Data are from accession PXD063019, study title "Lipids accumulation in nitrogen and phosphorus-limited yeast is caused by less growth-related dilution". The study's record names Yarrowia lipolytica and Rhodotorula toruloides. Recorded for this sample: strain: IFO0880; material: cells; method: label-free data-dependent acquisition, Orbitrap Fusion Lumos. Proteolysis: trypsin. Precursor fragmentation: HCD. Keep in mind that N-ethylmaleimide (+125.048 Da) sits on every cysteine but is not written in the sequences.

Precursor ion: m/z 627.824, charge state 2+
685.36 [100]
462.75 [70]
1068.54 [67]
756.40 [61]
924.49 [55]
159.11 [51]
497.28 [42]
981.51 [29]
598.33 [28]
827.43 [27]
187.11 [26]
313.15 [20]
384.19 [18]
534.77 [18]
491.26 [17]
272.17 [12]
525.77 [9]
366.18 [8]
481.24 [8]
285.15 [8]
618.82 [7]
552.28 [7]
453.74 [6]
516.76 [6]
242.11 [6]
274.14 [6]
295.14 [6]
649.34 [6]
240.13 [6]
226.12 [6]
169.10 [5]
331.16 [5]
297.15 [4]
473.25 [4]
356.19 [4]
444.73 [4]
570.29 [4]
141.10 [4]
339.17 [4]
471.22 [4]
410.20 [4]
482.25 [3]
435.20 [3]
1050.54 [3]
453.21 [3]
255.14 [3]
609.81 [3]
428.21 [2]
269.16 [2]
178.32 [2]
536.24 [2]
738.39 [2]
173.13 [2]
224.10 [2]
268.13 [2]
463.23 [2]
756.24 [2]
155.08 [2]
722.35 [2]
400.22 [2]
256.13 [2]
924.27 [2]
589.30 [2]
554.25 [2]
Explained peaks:
  272.17 y_2 +PR
  400.22 y_3 +Q
  497.28 y_4 +P
  598.33 y_5 +T
  685.36 y_6 +S
  756.40 y_7 +A
  827.43 y_8 +A
  924.49 y_9 +P
  462.75 y_9++
  981.51 y_10 +G
  491.26 y_10++
  1068.54 y_11 +S
  534.77 y_11++
  187.11 b_2 +SV
  274.14 b_3 +S
  331.16 b_4 +G
  428.21 b_5 +P
  570.29 b_7 +AA
  255.14 y_2-NH3
  738.39 y_7-H2O
  453.74 y_9-H2O++
  482.25 y_10-H2O++
  1050.54 y_11-H2O
  525.77 y_11-H2O++
  169.10 b_2-H2O
  256.13 b_3-H2O
  313.15 b_4-H2O
  410.20 b_5-H2O
  481.24 b_6-H2O
  552.28 b_7-H2O
  159.11 a_2
  618.82 parent-H2O++
  155.08 internal-GP
  224.10 internal-SGP-H2O
  226.12 internal-PQ
  240.13 internal-PAA
  242.11 internal-SGP
  297.15 internal-GPAA
Suggested sequence: SVSGPAASTPQPR
Confidence: 99%
Bond coverage: 10 of 12; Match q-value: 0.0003; Order not shown by the fragments: S1-V2, P12-R13